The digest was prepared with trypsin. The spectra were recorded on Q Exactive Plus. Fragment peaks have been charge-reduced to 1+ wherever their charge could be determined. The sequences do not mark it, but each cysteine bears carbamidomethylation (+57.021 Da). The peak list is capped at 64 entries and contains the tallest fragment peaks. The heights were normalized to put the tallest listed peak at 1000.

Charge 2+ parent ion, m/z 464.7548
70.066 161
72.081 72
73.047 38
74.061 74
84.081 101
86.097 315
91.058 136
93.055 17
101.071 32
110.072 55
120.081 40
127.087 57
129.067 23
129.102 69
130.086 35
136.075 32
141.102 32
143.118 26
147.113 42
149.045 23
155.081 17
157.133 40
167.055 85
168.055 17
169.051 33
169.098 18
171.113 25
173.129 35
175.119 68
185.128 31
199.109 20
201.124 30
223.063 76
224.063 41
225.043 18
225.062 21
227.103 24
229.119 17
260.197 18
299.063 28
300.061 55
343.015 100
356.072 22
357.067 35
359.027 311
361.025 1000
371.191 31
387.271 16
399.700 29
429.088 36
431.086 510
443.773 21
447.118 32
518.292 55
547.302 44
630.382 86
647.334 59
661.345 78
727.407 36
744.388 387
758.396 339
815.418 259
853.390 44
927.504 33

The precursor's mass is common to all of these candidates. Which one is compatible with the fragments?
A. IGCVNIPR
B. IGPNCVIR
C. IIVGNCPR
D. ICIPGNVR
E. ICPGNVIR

Answer: B

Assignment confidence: 0.99
Peak labels: 758.396 y6, 86.097 imm(L/I), 815.418 y7, 70.066 imm(P), 661.345 y5, 72.081 imm(V), 175.119 y1, 547.302 y4, 371.191 y6-17(2+), 399.700 y7-17(2+), 143.118 a2, 171.113 b2, 387.271 y3